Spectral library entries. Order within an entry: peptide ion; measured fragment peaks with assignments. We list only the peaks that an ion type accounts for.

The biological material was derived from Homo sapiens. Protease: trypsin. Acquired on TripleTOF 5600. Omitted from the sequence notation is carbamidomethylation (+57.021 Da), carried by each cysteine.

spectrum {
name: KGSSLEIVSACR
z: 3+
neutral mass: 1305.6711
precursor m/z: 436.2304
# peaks
mz = 86.098; int = 152; ann = imm L/I
mz = 175.122; int = 73; ann = y1
mz = 201.124; int = 51; ann = int. SL
mz = 247.113; int = 31; ann = y4^2+
mz = 296.649; int = 74; ann = y5^2+
mz = 318.121; int = 36; ann = y2-NH3
mz = 335.144; int = 44; ann = y2
mz = 344.187; int = 33; ann = y6-H2O^2+
mz = 358.197; int = 28; ann = b7^2+
mz = 406.187; int = 188; ann = y3
mz = 451.249; int = 30; ann = b9^2+
mz = 455.263; int = 25; ann = b5-H2O
mz = 473.273; int = 106; ann = b5
mz = 493.218; int = 999; ann = y4
mz = 574.268; int = 28; ann = y5-H2O
mz = 584.298; int = 97; ann = b6-H2O
mz = 592.291; int = 367; ann = y5
mz = 602.304; int = 454; ann = b6
mz = 697.378; int = 54; ann = b7-H2O
mz = 705.379; int = 52; ann = y6
mz = 715.411; int = 470; ann = b7
mz = 814.471; int = 25; ann = b8
}
Estimated confidence: confident